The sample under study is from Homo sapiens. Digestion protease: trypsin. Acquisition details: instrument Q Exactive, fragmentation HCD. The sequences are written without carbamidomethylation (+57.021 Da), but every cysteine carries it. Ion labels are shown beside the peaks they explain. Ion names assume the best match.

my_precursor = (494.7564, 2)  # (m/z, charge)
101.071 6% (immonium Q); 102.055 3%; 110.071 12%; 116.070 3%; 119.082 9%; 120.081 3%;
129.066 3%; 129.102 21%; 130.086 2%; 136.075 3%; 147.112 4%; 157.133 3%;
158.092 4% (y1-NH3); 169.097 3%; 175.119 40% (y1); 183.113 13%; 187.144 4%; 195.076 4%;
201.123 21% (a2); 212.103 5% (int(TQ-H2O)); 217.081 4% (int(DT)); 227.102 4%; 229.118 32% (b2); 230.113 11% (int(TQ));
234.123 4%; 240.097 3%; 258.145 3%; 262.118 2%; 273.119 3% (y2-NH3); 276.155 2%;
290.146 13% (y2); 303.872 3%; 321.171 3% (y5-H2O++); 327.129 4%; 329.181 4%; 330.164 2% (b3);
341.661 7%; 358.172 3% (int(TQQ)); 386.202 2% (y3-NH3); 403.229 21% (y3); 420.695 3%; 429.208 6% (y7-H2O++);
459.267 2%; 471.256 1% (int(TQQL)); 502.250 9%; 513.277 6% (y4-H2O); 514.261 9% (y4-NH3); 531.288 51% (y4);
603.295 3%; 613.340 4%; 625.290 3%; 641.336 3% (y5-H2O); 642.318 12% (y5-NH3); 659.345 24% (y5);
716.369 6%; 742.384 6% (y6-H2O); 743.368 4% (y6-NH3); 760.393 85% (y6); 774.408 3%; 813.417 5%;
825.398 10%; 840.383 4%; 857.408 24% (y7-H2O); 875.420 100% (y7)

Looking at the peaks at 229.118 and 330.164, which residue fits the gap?
Gap: 101.046 | Match: threonine (T) | Residue mass: 101.048

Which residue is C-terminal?
R = arginine.

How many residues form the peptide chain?
Residues: 8.

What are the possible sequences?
{"IDTQQLDR": 0.99}

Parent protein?
Pericentriolar material 1 protein (PCM1, Q15154), residues 1588 to 1595.